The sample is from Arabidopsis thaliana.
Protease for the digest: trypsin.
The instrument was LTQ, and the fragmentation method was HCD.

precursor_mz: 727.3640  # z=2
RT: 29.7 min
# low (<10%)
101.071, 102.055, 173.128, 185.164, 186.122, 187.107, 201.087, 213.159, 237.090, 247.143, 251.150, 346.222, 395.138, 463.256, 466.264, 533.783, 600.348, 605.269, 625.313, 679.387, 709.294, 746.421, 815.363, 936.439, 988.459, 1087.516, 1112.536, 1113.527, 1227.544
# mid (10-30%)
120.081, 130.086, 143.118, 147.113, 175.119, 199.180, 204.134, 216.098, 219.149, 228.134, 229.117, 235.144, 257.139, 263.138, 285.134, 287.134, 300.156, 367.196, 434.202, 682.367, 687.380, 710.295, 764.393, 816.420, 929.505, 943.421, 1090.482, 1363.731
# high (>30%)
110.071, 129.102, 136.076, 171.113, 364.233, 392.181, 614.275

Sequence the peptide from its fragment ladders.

Precursor (2+) at m/z 727.3640: neutral mass 1452.713 Da.

y fragments, read from the C-terminus, starting with one water and one proton (19.018):
y1 147.113: +128.095 = K
y2 204.134: +57.021 = G
y3 367.196: +163.062 = Y
y4 466.264: +99.068 = V
y ion 943.421: +477.157 = a gap of unknown composition
y ion 1090.482: +147.061 = F
y ion 1227.544: +137.062 = H
Remainder from the last y ion to MH+: 226.18 = perhaps L/I + L/I

b-ion ladder, read starting at the N-terminus, from a single proton (1.007):
b ion 364.233: +363.226 = a gap of unknown composition
b ion 988.459: +624.226 = a gap of unknown composition
b ion 1087.516: +99.057 = V
From the last b ion to the whole peptide (MH+, less water): 348.19 = a gap of unknown composition

Sequence with mass gaps: [gap 226.18]HF[gap 477.157]VYGK.

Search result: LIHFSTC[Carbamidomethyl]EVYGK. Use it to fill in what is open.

226.18 Da is LI, whose residues add up to 226.168.
477.157 Da is STC[Carbamidomethyl]E, whose residues add up to 477.153.
Whole peptide: calculated 1452.707 Da, measured 1452.713.

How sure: 0.99
Assignments:
102.055	E immonium
110.071	H immonium
120.081	F immonium
129.102	y1-H2O
130.086	y1-NH3
136.076	Y immonium
147.113	y1
186.122	y2-H2O
187.107	y2-NH3
199.180	a2
204.134	y2
229.117	int. EV
235.144	int. VY-CO
251.150	int. IH
257.139	int. HF-CO
263.138	int. VY
285.134	int. HF
346.222	b3-H2O
364.233	b3
367.196	y3
392.181	int. EVY
466.264	y4
605.269	y10-H2O++
614.275	y10++
943.421	y8
988.459	b8
1087.516	b9
1090.482	y9
1227.544	y10